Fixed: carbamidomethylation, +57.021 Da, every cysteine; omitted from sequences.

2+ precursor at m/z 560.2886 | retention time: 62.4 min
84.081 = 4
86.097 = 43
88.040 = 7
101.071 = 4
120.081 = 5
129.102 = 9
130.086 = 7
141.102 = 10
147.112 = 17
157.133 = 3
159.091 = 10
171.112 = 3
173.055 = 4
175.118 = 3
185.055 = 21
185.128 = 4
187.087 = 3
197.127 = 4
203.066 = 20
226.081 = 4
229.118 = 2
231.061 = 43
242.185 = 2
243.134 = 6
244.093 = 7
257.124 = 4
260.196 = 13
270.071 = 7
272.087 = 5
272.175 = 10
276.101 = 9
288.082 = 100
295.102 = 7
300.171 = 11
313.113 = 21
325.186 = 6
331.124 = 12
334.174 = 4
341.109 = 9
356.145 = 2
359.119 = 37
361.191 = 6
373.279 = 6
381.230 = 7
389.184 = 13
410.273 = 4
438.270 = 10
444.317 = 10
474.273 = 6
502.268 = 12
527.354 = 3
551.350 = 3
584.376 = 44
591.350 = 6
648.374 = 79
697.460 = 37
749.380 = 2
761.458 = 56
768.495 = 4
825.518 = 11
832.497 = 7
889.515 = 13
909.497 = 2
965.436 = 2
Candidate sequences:
#1 DDGALGM(+15.99)ALLK - near certain
PTMs: oxidation on M7; Molecular formula: C47H82N12O17S; Monoisotopic mass: 1118.5642 Da; Cleavages seen: 9 of 10; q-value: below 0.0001; Protein's organism: Sordaria macrospora
Peaks accounted for:
y1: 147.112
y2: 260.196
y3: 373.279
y4: 444.317
y5: 591.350
y6: 648.374
y7: 761.458
y7²⁺: 381.230
y8: 832.497
y9: 889.515
b2: 231.061
b3: 288.082
b4: 359.119
y1-H2O: 129.102
y1-NH3: 130.086
y2-H2O: 242.185
y5-CH4SO: 527.354
y6-CH4SO: 584.376
y7-CH4SO: 697.460
y8-CH4SO: 768.495
y9-CH4SO: 825.518
b3-H2O: 270.071
b4-H2O: 341.109
a1: 88.040
a2: 203.066
a4: 331.124
AL-CO internal: 157.133
LG internal: 171.112
DG internal: 173.055
AL internal: 185.128
DGA internal: 244.093
GM(+15.99)A internal: 276.101
ALGM(+15.99) internal: 389.184
K-NH3 immonium: 84.081
L/I immonium: 86.097

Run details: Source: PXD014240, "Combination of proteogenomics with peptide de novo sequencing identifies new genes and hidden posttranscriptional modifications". The sample was prepared from Sordaria macrospora. Experimental condition: strain: R19027 (wild type); genotype: wild type; genome: PRJNA391581; material: mycelium; time: 7 days; medium: BMM liquid medium; method: trypsin digestion, pH 8. Protease used: trypsin.